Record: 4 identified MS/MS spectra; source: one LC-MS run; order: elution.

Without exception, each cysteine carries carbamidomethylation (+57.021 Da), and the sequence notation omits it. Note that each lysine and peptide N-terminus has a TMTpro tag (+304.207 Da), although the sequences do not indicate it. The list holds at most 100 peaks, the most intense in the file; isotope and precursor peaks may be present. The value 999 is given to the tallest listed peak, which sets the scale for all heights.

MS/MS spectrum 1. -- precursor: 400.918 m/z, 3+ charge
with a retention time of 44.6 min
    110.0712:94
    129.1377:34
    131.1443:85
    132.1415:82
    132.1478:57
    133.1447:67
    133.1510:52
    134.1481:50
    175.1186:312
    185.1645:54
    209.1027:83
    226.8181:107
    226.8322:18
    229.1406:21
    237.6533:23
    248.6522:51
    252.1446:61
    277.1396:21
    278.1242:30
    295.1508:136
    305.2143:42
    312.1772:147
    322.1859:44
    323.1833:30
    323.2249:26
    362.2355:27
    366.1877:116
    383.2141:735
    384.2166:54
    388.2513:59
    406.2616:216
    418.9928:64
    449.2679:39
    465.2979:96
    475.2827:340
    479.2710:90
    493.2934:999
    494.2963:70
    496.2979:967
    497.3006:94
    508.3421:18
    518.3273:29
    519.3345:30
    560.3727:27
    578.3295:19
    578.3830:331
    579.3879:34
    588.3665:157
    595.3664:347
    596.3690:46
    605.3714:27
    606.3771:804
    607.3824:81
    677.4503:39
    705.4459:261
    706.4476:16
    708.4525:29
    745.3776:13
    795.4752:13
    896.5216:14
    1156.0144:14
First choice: TSLVIAHR
Estimated probability: 0.99
Monoisotopic mass: 1199.7311 Da
Neutral mass: 1199.732 Da
Explained peaks: y(1) (175.1186), y(2) (312.1772), y(3) (383.2141), y(4) (496.2979), y(4)^2 (248.6522), y(5) (595.3664), y(6) (708.4525), y(7) (795.4752), b(1) (406.2616), b(2) (493.2934), b(3) (606.3771), b(4) (705.4459), y(2)-NH3 (295.1508), y(3)-NH3 (366.1877), y(4)-NH3 (479.2710), b(2)-H2O (475.2827), b(3)-H2O (588.3665), a(2) (465.2979), a(3) (578.3830), a(4) (677.4503), internal-AH (209.1027), internal-IAH (322.1859), H immonium (110.0712), cleaved tag (305.2143), reporter ion (129.1377), reporter ion (131.1443), reporter ion (132.1415), reporter ion (132.1478), reporter ion (133.1447), reporter ion (133.1510), reporter ion (134.1481), y(3) iso1 (384.2166), b(2) iso1 (494.2963), y(4) iso1 (497.3006), a(3) iso1 (579.3879), y(5) iso1 (596.3690), b(3) iso1 (607.3824), b(4) iso1 (706.4476)

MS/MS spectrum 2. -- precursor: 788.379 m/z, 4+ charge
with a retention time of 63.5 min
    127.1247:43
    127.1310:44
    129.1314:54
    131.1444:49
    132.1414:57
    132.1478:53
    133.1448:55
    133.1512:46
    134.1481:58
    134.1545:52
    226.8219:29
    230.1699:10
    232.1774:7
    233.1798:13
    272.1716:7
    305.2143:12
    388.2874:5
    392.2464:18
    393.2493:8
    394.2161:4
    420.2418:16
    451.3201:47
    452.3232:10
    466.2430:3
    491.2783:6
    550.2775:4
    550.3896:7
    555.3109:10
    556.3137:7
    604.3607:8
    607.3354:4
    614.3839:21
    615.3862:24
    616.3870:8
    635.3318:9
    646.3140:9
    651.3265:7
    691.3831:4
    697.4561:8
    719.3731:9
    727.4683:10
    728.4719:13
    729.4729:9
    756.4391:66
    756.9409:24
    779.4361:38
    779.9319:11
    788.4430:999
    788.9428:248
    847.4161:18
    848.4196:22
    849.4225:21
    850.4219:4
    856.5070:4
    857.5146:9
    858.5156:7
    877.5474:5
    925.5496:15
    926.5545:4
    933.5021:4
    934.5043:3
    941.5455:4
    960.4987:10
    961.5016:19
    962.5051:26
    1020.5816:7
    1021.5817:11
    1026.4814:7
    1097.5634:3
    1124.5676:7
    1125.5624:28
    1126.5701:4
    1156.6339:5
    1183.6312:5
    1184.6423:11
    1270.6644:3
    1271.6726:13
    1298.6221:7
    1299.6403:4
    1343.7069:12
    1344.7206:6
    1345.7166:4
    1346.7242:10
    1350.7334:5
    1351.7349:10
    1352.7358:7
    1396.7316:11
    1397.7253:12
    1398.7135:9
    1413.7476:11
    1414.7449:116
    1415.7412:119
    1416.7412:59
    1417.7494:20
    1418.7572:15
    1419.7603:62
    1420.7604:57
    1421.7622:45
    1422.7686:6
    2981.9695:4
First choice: DALNSGSAGTEDEVTTPAADNAIAEAAER
Estimated probability: 0.90
Monoisotopic mass: 3149.4921 Da
Neutral mass: 3149.487 Da
Explained peaks: y(6) (646.3140), y(13) (1298.6221), b(1) (420.2418), b(2) (491.2783), b(3) (604.3607), a(1) (392.2464), cleaved tag (305.2143), reporter ion (127.1247), reporter ion (127.1310), reporter ion (129.1314), reporter ion (131.1444), reporter ion (132.1414), reporter ion (132.1478), reporter ion (133.1448), reporter ion (133.1512), reporter ion (134.1481), reporter ion (134.1545), a(1) iso1 (393.2493)
Probably mixed in: DNTPM(ox)FVK, charge 2, m/z 788.44; its peaks: y(1) (451.3201), y(2) (550.3896), b(3) (635.3318), y(3) (697.4561), y(5) (941.5455), b(6) (1026.4814), b(7) (1125.5624), y(7) (1156.6339)

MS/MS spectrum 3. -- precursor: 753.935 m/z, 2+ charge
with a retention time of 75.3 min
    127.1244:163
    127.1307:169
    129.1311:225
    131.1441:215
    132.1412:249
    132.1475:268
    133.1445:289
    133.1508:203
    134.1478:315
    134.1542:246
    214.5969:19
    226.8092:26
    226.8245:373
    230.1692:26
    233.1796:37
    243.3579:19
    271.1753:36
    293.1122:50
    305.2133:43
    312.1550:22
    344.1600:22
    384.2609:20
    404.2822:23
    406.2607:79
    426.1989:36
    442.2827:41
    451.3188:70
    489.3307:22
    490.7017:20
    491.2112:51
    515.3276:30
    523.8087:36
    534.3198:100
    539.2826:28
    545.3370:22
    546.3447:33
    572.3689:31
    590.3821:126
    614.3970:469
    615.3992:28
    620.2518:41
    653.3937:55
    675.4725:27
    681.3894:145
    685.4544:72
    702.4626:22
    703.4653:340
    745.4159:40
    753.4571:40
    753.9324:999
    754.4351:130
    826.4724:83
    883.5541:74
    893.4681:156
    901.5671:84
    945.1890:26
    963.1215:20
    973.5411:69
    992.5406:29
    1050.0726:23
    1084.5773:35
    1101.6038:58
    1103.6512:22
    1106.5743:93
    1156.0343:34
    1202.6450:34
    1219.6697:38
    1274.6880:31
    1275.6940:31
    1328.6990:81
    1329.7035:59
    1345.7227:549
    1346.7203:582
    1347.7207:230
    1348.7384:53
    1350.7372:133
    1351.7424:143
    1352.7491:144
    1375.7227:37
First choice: TQFPDVNILR
Estimated probability: 0.99
Monoisotopic mass: 1505.8527 Da
Neutral mass: 1505.855 Da
Explained peaks: y(4) (515.3276), y(5) (614.3970), y(7) (826.4724), y(8) (973.5411), y(9) (1101.6038), b(1) (406.2607), b(2) (534.3198), b(3) (681.3894), b(5) (893.4681), b(6) (992.5406), b(7) (1106.5743), b(8) (1219.6697), y(2)-NH3 (271.1753), y(3)-NH3 (384.2609), y(9)-NH3 (1084.5773), b(8)-NH3 (1202.6450), a(3) (653.3937), p-NH3^2 (745.4159), p^2 (753.9324), internal-PDV (312.1550), internal-PDVN (426.1989), internal-PDVNI (539.2826), cleaved tag (305.2133), reporter ion (127.1244), reporter ion (127.1307), reporter ion (129.1311), reporter ion (131.1441), reporter ion (132.1412), reporter ion (132.1475), reporter ion (133.1445), reporter ion (133.1508), reporter ion (134.1478), reporter ion (134.1542), y(5) iso1 (615.3992), p^2 iso1 (754.4351)

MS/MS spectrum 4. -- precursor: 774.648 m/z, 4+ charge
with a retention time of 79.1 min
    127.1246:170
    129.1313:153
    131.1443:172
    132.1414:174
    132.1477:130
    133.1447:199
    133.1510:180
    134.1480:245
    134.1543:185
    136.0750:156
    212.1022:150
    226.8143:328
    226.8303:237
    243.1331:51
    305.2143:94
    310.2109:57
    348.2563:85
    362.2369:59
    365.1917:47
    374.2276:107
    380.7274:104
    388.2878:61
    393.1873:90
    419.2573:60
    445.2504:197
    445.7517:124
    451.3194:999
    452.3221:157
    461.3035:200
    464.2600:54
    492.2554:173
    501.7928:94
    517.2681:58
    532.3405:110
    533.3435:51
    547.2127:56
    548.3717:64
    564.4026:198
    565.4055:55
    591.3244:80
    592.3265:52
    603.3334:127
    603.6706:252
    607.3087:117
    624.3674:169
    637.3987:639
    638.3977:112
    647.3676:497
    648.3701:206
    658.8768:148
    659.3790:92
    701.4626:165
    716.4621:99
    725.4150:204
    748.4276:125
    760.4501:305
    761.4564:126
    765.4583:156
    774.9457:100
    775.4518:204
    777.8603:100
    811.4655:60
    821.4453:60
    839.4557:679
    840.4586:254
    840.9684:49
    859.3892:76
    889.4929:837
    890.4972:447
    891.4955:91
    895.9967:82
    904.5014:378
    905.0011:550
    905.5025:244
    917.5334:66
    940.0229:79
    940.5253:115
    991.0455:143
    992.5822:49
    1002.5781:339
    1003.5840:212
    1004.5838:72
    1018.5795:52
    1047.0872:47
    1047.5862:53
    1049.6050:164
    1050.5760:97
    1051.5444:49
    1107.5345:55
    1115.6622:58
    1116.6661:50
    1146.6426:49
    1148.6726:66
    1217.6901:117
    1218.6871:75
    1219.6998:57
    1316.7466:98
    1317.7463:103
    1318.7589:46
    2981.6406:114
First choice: GVYTNPNYGDEGYAAAVGGGLQWK
Estimated probability: 0.99
Monoisotopic mass: 3094.5645 Da
Neutral mass: 3094.563 Da
Explained peaks: y(1) (451.3194), y(2) (637.3987), y(3) (765.4583), y(6) (992.5822), y(7) (1049.6050), y(8) (1148.6726), b(1) (362.2369), b(2) (461.3035), b(3) (624.3674), b(4) (725.4150), b(5) (839.4557), y(3)-NH3 (748.4276), b(5)-H2O (821.4453), a(5) (811.4655), internal-PNYGD (547.2127), Y immonium (136.0750), cleaved tag (305.2143), reporter ion (127.1246), reporter ion (129.1313), reporter ion (131.1443), reporter ion (132.1414), reporter ion (132.1477), reporter ion (133.1447), reporter ion (133.1510), reporter ion (134.1480), reporter ion (134.1543), y(1) iso1 (452.3221), y(2) iso1 (638.3977), b(5) iso1 (840.4586)
Probably mixed in: NIDIELITAPGTHVVAQTTDHIK, charge 4, m/z 774.44; its peaks: b(2) (532.3405), y(2) (564.4026), b(3) (647.3676), y(3) (701.4626), b(4) (760.4501), b(5) (889.4929), y(5) (917.5334), b(6) (1002.5781), y(6) (1018.5795), b(7) (1115.6622), y(7) (1146.6426), y(9) (1316.7466)

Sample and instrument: For digestion, trypsin was used. The data come from Orbitrap Fusion Lumos.